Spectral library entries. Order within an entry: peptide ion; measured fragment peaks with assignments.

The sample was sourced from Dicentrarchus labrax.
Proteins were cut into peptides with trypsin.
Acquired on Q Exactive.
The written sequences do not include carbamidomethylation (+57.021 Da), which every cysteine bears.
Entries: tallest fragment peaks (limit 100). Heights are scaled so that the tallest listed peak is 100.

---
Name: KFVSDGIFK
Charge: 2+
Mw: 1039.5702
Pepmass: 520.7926
mass_to_charge: [72.082,73.048,74.061,84.081,85.065,86.097,87.056,88.040,91.055,91.058,101.072,101.108,102.092,110.072,113.071,119.049,120.081,129.102,130.086,136.076,143.118,147.113,149.045,157.134,159.113,167.055,167.093,168.055,169.052,171.113,173.129,175.119,183.113,183.149,185.165,187.108,201.123,207.113,219.149,223.064,225.043,229.118,231.149,233.092,234.145,235.108,239.095,247.144,248.176,250.118,252.109,258.145,258.160,259.144,260.087,261.158,276.170,281.051,284.124,286.140,294.181,299.062,301.058,315.206,344.977,345.176,345.976,346.973,355.160,357.228,359.028,359.155,360.029,361.026,373.172,373.209,375.238,407.265,416.037,417.034,444.242,464.287,472.240,502.229,506.224,511.781,512.281,577.299,579.314,591.313,619.306,634.317,666.345,689.358,719.407,730.378,747.403,765.413,846.481,912.482]
intensity: [10,2,2,100,1,20,2,2,1,4,2,7,1,8,1,1,27,79,11,25,2,17,3,2,8,11,7,2,2,1,4,2,1,3,2,1,7,5,2,2,1,1,8,2,1,2,2,1,1,3,2,2,3,5,2,1,7,1,1,2,19,18,8,1,3,3,3,2,1,2,2,3,2,1,4,2,3,1,3,2,2,10,2,2,2,1,3,1,2,3,2,2,10,3,1,1,3,13,2,8]
ann: ["imm V",null,null,"imm K-NH3",null,"imm L/I",null,"imm D",null,null,null,"a1",null,null,null,null,"imm F","y1-H2O","y1-NH3",null,null,"y1",null,null,null,null,null,null,null,null,null,null,null,null,null,null,null,null,null,null,null,null,null,null,null,null,null,null,"a2",null,null,null,"b2-H2O","b2-NH3","internal SDG",null,"b2",null,null,"internal DGI","y2",null,null,null,null,null,null,null,null,"b3-H2O",null,"internal VSDG",null,null,"internal SDGI",null,"b3","y3",null,null,null,"y4",null,null,null,null,"p-NH3^2+","b5","y5",null,null,"b6","y6",null,"a7","b7-NH3","b7","y7",null,"y8"]
Estimated probability: 99%

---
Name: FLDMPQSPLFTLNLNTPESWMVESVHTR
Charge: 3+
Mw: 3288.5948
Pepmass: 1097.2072
mass_to_charge: [226.119,227.103,228.135,229.118,233.165,243.145,247.075,261.160,267.109,271.180,276.167,288.118,295.141,296.124,299.175,304.202,313.151,314.135,329.182,358.212,376.187,380.193,394.142,413.226,414.201,431.229,441.250,443.225,459.260,473.240,479.233,507.228,512.295,523.286,528.282,546.293,554.334,572.344,586.320,589.334,599.326,641.365,642.364,652.347,669.361,670.359,686.388,688.331,728.368,729.846,732.337,753.391,771.403,773.420,779.869,799.469,819.371,827.437,867.477,884.486,958.477,980.521,981.505,997.542,998.534,1014.562,1029.509,1111.623,1144.557,1176.578,1208.637,1225.657,1227.115,1227.614,1231.589,1236.118,1271.633,1277.627,1279.645,1298.629,1309.679,1326.711,1360.629,1383.689,1392.198,1439.685,1440.665,1457.684,1515.722,1558.733,1654.761,1655.757,1672.775,1785.860,1882.889,1899.895,2012.990,2097.023,2114.042,2261.108]
intensity: [15,6,6,3,33,2,2,20,2,2,8,2,4,5,3,2,18,4,4,4,100,3,2,17,2,9,3,2,4,3,3,4,6,4,3,2,2,2,3,2,18,2,2,2,3,7,4,2,19,4,2,4,3,2,3,4,2,20,2,2,21,2,2,2,5,3,2,5,11,2,2,2,2,4,16,4,2,2,2,2,2,3,5,4,7,2,4,66,3,14,4,5,18,6,3,10,5,2,4,2]
ann: ["internal PQ","internal PE","internal LN","internal LD","a2",null,"internal DM","b2",null,null,"y2",null,"internal PQS-H2O","internal PES-H2O",null,null,"internal PQS","internal PES","internal TLN","internal PLF","b3",null,null,"y3",null,null,null,"internal NLNT","internal PLFT",null,"a4","b4","y4","internal PQSPL",null,null,null,"internal PLFTL",null,null,"y5",null,null,null,null,"internal PQSPLF","internal PLFTLN",null,"y6",null,"b6",null,null,null,"y13^2+",null,"b7","y7",null,null,"y8",null,null,null,null,null,"b9",null,"y9","b10",null,null,"y21-H2O^2+","y21-NH3^2+","y10","y21^2+",null,"b11","y22^2+",null,null,null,"y11","y24-NH3^2+","y24^2+","y12-H2O","y12-NH3","y12",null,"y13","y14-H2O","y14-NH3","y14","y15","y16-NH3","y16","y17","y18-NH3","y18","y19"]
Estimated probability: 99%

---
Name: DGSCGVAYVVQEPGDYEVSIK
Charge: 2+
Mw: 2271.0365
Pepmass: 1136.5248
mass_to_charge: [157.097,169.134,176.109,188.625,197.128,199.071,217.082,226.118,235.107,237.778,258.109,270.108,283.345,317.127,326.171,330.145,347.229,403.281,404.517,437.614,446.298,531.187,558.197,562.211,575.340,583.506,629.233,647.246,661.284,738.402,772.310,792.298,810.310,869.065,964.518,1007.504,1118.541,1247.581,1264.600,1363.674,1462.742,1625.804,1696.850,1860.971,1909.583,2047.768,2198.857]
intensity: [9,17,8,8,8,11,9,16,8,8,8,12,10,20,14,8,20,8,7,8,15,10,23,10,13,8,14,14,14,29,9,13,14,9,9,100,13,27,13,51,40,28,25,10,11,11,12]
ann: ["internal GV",null,null,null,null,null,null,null,"internal AY",null,"internal QE","internal PGD",null,"internal CGV",null,null,"y3",null,null,null,"y4",null,"b6-H2O","internal PGDYE","y5",null,"b7-H2O","b7","internal PGDYEV","y6",null,"b8-H2O","b8",null,null,"y9","y10-H2O","y11-NH3","y11","y12","y13","y14","y15",null,null,null,null]
Estimated probability: 99%

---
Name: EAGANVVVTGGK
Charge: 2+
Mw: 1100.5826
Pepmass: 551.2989
mass_to_charge: [84.045,84.082,86.097,87.056,87.451,90.056,91.770,101.072,102.056,110.681,117.022,120.081,129.066,129.102,136.350,139.815,147.077,147.113,155.082,169.097,173.092,183.077,186.124,187.108,190.847,201.087,204.134,212.103,214.119,243.108,261.156,275.374,283.140,311.135,313.188,314.183,337.511,342.177,362.204,380.157,396.224,425.177,442.730,461.272,524.246,560.340,565.287,572.279,573.282,616.234,659.409,674.246,734.489,773.450,1083.729]
intensity: [24,18,20,14,9,7,9,14,18,10,8,13,16,26,8,8,13,19,24,11,57,43,30,13,10,21,25,31,11,30,56,9,37,21,11,11,9,11,86,13,16,24,9,95,37,100,10,16,18,11,41,10,13,31,9]
ann: ["imm E-H2O","imm K-NH3",null,"imm N",null,null,null,"internal AG-CO","a1",null,null,null,"internal AG","y1-H2O",null,null,null,"y1",null,null,"a2","b2-H2O","y2-H2O","y2-NH3",null,"b2","y2",null,"internal NV","internal GAN","y3",null,null,"b4-H2O","internal NVV",null,null,"internal GANV","y4",null,null,"b5-H2O",null,"y5","b6-H2O","y6",null,null,null,null,"y7",null,null,"y8",null]
Estimated probability: 99%